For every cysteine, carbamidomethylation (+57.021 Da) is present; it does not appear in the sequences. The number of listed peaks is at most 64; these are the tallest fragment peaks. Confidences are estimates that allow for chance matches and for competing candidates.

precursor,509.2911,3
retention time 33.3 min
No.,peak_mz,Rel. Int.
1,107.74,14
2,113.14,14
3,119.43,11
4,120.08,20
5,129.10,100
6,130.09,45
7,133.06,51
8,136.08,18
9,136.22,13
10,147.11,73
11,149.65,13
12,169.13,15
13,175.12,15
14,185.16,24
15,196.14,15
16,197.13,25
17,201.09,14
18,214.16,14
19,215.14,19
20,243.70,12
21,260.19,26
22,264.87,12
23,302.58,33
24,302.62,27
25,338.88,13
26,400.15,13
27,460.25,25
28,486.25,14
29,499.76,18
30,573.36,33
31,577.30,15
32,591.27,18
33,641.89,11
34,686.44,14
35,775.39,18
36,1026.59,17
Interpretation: DQKKPNEIAELIK
Probability correct: 99%
Alternatives: none found
Mods: none
Chemical formula: C67H116N18O22
Monoisotopic mass: 1524.8512 Da
Matched intensity: 40%
Cleavages seen: 7 of 12
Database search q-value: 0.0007
Measured neutral mass: 1524.851 Da
Identified fragments:
* 129.10 = y1-H2O
* 130.09 = y1-NH3
* 147.11 = y1
* 260.19 = y2
* 573.36 = y5
* 577.30 = b10(2+)
* 641.89 = y11(2+)
* 686.44 = y6
* 1026.59 = y9

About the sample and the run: The sample was taken from Aspergillus brasiliensis CBS 101740. Experimental condition: strain: CBS 101740; material: conidia; treatment: untreated control; dose: 0 J/cm2. Protein cleavage by trypsin. Acquisition instrument: Q Exactive HF.